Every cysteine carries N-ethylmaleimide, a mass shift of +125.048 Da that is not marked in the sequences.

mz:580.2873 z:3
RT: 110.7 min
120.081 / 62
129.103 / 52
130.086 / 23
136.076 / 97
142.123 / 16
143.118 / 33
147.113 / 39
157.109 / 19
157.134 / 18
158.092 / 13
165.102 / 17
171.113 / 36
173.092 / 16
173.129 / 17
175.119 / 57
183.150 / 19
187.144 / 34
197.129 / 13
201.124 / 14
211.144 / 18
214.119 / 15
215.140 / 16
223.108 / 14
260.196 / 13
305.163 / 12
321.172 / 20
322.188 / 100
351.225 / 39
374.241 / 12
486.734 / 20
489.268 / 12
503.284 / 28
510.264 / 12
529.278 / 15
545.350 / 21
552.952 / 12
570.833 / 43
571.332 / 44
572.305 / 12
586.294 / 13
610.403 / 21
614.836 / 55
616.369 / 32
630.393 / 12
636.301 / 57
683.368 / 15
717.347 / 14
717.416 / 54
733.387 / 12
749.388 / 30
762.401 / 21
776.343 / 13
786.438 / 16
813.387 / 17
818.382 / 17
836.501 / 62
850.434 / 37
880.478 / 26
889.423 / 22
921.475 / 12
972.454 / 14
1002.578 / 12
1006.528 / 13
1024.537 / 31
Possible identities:
1. LSNRDMTATLM[Oxidation]DNLK [0.99]
Monoisotopic mass: 1737.8390 Da
Matched intensity: 26%
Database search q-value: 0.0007
Protein: UDP-glucose:glycoprotein glucosyltransferase (Uggt, Q09332)
Residues: 720-734
Taxon: Drosophila melanogaster
Residues the ladder does not order: N3-D5, M6-T7
What each peak is:
120.081 / 62 ?
129.103 / 52 y1-H2O
130.086 / 23 y1-NH3
136.076 / 97 ?
142.123 / 16 ?
143.118 / 33 ?
147.113 / 39 y1
157.109 / 19 ?
157.134 / 18 ?
158.092 / 13 ?
165.102 / 17 ?
171.113 / 36 ?
173.092 / 16 ?
173.129 / 17 a2
175.119 / 57 ?
183.150 / 19 ?
187.144 / 34 ?
197.129 / 13 ?
201.124 / 14 b2
211.144 / 18 ?
214.119 / 15 ?
215.140 / 16 ?
223.108 / 14 ?
260.196 / 13 y2
305.163 / 12 ?
321.172 / 20 ?
322.188 / 100 ?
351.225 / 39 ?
374.241 / 12 y3
486.734 / 20 b9-H2O²⁺
489.268 / 12 y4
503.284 / 28 ?
510.264 / 12 ?
529.278 / 15 ?
545.350 / 21 ?
552.952 / 12 ?
570.833 / 43 ?
571.332 / 44 ?
572.305 / 12 y5-CH4SO
586.294 / 13 b5
610.403 / 21 ?
614.836 / 55 ?
616.369 / 32 ?
630.393 / 12 ?
636.301 / 57 y5
683.368 / 15 ?
717.347 / 14 ?
717.416 / 54 ?
733.387 / 12 ?
749.388 / 30 y6
762.401 / 21 ?
776.343 / 13 ?
786.438 / 16 y7-CH4SO
813.387 / 17 y14²⁺
818.382 / 17 b7
836.501 / 62 ?
850.434 / 37 y7
880.478 / 26 ?
889.423 / 22 b8
921.475 / 12 y8
972.454 / 14 b9-H2O
1002.578 / 12 ?
1006.528 / 13 ?
1024.537 / 31 ?

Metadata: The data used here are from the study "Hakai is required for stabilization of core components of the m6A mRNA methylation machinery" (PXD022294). Species: Drosophila melanogaster. Experimental condition: strain: S2R+; material: cells; genotype: control knockdown (lacZ dsRNA). Digestion of the proteins employed trypsin. Spectra were recorded on Q Exactive Plus using HCD fragmentation.